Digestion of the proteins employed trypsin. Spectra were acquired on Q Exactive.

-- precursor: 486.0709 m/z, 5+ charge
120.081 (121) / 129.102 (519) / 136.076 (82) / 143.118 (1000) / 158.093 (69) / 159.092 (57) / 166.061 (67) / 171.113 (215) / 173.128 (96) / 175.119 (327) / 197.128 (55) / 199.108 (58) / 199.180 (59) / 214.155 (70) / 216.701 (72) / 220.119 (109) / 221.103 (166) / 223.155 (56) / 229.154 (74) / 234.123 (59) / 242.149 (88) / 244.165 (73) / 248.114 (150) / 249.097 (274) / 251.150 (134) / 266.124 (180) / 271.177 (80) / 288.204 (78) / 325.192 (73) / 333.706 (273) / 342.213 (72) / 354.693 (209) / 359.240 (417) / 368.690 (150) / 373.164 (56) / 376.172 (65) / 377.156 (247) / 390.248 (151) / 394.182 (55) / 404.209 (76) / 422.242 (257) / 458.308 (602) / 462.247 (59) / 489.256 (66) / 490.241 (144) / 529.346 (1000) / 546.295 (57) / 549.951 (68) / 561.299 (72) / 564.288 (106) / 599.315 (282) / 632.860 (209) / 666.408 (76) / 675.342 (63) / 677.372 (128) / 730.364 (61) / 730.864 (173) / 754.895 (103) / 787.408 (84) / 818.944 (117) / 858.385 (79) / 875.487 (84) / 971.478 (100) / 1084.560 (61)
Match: GIQHQIIKEDVRDDLHAVALR
Estimated confidence: almost certain
Modified residues: none; Bond coverage: 13 of 20; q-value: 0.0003; Order not shown by the fragments: G1-I2, Q3-Q5, E9-D10, V11-D14
Marked peaks: [(175.12, "y1"), (288.20, "y2"), (359.24, "y3"), (458.31, "y4"), (529.35, "y5"), (666.41, "y6"), (333.71, "y6++"), (390.25, "y7++"), (632.86, "y11++"), (422.24, "y11+++"), (754.90, "y13++"), (818.94, "y14++"), (546.30, "y14+++"), (875.49, "y15++"), (171.11, "b2"), (564.29, "b5"), (677.37, "b6"), (549.95, "b14+++"), (158.09, "y1-NH3"), (342.21, "y3-NH3"), (325.19, "y6-NH3++"), (143.12, "a2"), (271.18, "a3"), (214.16, "internal IQ-CO"), (223.16, "internal LH-CO"), (242.15, "internal IQ"), (251.15, "internal LH"), (266.12, "internal QH"), (394.18, "internal QHQ")]